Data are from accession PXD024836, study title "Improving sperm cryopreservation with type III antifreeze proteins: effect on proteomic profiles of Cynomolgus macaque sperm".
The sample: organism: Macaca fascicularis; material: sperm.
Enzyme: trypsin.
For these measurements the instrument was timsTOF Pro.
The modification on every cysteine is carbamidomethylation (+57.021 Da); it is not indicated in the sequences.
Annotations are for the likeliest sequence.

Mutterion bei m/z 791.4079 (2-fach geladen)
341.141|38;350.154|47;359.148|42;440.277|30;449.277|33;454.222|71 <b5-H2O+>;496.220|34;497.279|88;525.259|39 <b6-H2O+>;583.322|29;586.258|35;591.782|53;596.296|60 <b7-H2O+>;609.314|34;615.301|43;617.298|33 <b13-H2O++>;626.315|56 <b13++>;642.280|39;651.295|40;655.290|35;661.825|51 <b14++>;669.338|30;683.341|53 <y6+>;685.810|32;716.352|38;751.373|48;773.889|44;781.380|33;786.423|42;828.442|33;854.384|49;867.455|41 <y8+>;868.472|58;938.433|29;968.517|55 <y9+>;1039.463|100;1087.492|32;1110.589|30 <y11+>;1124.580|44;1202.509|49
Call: LAASEAATAISHQAIQ
Probability correct: 0.80
Not ruled out: another sequence or form 0.20
Measured neutral mass: 1580.801 Da